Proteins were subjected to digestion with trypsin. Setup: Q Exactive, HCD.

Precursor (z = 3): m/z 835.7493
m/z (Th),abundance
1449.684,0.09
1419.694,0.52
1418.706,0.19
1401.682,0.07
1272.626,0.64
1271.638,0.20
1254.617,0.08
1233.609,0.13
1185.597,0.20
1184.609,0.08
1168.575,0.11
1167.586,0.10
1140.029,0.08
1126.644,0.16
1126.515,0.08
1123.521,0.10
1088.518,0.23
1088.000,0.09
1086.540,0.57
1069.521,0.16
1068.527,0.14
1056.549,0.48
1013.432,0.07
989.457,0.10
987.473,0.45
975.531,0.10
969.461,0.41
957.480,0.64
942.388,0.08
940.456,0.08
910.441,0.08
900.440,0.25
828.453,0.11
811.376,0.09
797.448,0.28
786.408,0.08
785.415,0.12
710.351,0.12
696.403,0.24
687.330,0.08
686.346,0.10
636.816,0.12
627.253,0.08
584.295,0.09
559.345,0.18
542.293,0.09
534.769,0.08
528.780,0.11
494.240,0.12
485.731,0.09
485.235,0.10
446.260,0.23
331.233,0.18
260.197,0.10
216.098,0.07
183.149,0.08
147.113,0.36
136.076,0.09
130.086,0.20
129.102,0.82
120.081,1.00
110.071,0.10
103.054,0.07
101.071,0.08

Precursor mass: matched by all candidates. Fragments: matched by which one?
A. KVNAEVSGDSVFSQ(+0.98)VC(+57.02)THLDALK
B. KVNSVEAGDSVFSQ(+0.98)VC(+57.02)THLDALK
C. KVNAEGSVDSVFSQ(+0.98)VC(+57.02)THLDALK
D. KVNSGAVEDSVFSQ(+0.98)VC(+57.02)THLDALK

Answer C: KVNAEGSVDSVFSQ(+0.98)VC(+57.02)THLDALK. b and y ions that find a matching peak: 25 for A, 25 for B, 27 for C and 24 for D.

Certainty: 98%
What each peak is: 147.113 [y1], 260.197 [y2], 331.233 [y3], 446.260 [y4], 559.345 [y5], 696.403 [y6], 797.448 [y7], 957.480 [y8], 1056.549 [y9], 528.780 [y9++], 1185.597 [y10], 1272.626 [y11], 636.816 [y11++], 1419.694 [y12], 710.351 [y12++], 910.441 [y16++], 542.293 [b5], 686.346 [b7], 785.415 [b8], 900.440 [b9], 987.473 [b10], 494.240 [b10++], 1086.540 [b11], 1233.609 [b12], 1449.684 [b14], 1088.000 [b20++], 1123.521 [b21++], 129.102 [y1-H2O], 130.086 [y1-NH3], 940.456 [y8-NH3], 1167.586 [y10-H2O], 1168.575 [y10-NH3], 584.295 [y10-H2O++], 1254.617 [y11-H2O], 1401.682 [y12-H2O], 969.461 [b10-H2O], 485.235 [b10-H2O++], 485.731 [b10-NH3++], 1068.527 [b11-H2O], 1069.521 [b11-NH3], 534.769 [b11-H2O++], 110.071 [imm H], 120.081 [imm F]